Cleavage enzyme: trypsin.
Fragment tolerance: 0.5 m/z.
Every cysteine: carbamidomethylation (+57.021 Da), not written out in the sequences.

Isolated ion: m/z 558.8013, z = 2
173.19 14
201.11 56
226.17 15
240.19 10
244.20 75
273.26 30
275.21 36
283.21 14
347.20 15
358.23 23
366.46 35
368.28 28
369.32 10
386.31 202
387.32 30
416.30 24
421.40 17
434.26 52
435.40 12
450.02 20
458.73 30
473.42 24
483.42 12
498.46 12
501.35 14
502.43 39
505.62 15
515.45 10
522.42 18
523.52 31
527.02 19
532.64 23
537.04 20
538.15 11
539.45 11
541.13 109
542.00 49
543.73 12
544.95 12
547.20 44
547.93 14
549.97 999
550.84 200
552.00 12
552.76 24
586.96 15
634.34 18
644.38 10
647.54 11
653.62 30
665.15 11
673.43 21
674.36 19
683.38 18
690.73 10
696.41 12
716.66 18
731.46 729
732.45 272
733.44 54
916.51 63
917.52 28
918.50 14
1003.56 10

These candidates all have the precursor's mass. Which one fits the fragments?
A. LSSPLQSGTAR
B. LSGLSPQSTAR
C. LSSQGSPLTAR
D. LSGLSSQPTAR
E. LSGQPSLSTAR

Final answer: E, LSGQPSLSTAR.

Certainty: 99%
Labelled peaks:
m/z 201.11: b(2)
m/z 358.23: a(4)
m/z 366.46: y(7) 2+
m/z 368.28: b(4)-H2O
m/z 369.32: b(4)-H2O 13C
m/z 386.31: b(4)
m/z 387.32: b(4) 13C
m/z 416.30: y(4)-H2O
m/z 434.26: y(4)
m/z 435.40: y(4) 13C
m/z 458.73: y(9) 2+
m/z 502.43: y(10) 2+
m/z 547.20: y(5)
m/z 549.97: parent-H2O 2+
m/z 731.46: y(7)
m/z 732.45: y(7) 13C
m/z 916.51: y(9)
m/z 917.52: y(9) 13C